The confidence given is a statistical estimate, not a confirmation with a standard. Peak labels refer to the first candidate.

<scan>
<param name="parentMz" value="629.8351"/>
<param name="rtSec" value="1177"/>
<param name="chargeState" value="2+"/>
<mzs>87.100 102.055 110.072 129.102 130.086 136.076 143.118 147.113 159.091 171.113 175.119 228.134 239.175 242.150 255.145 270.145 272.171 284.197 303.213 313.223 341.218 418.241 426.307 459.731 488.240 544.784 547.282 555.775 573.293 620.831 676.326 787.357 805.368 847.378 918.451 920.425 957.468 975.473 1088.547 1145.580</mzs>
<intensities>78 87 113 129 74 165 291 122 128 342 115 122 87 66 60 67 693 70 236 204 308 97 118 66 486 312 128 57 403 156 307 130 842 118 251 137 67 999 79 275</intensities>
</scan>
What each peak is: 975.47: y8 | 805.37: y6 | 488.24: y8++ | 573.29: y10++ | 171.11: b2 | 544.78: y9++ | 341.22: b4 | 676.33: y5 | 143.12: a2 | 1145.58: y10 | 918.45: y7 | 303.21: y2 | 313.22: a4 | 620.83: prec-H2O++ | 787.36: y6-H2O | 129.10: y1-H2O | 547.28: y4 | 228.13: int. GIG | 147.11: y1 | 418.24: y3 | 102.06: imm. E | 130.09: y1-NH3 | 284.20: b3 | 957.47: y8-H2O | 459.73: y7++
Assignment: IGIGIEEEDRK
Conf.: firm
PTMs: none
Theoretical neutral mass: 1257.6565 Da
Precursor error: -0.7 ppm
Share of listed intensity explained: 76%
Bonds covered: 10 of 10
Source protein: Pre-mRNA-processing factor 6 (PRPF6, O94906)
Species: Homo sapiens
Observed mass: 1257.656 Da
Order not fixed by the main ion series: none

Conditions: In terms of species, the sample is from Homo sapiens. Fragmentation technique: HCD.